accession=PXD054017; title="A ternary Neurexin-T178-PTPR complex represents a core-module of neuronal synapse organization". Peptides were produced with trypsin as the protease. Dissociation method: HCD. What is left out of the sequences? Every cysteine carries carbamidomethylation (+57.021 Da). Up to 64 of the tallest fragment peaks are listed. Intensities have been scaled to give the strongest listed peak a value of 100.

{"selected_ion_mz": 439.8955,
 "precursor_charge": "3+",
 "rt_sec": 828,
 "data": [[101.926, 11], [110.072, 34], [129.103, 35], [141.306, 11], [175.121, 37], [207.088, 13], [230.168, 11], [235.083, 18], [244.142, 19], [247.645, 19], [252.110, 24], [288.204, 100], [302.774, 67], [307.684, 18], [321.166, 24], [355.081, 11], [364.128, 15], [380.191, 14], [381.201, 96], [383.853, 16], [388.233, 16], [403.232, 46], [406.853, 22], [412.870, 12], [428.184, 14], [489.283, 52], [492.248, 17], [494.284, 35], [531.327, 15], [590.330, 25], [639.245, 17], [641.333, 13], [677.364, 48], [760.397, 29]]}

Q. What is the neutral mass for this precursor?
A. 1316.665 Da [(m/z − 1.00728) × 3].

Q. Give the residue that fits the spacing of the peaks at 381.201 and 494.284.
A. The separation is 113.083, consistent with leucine or isoleucine (L/I) at residue mass 113.084.

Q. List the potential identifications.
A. SRHIM(+15.99)STTNVR
ID confidence: 0.99

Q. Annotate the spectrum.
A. [(175.121, "y1"), (388.233, "y3"), (489.283, "y4"), (590.330, "y5"), (677.364, "y6"), (244.142, "b2"), (381.201, "b3"), (494.284, "b4"), (247.645, "b4 2+"), (321.166, "b5 2+"), (760.397, "y7-CH4SO"), (110.072, "H immonium")]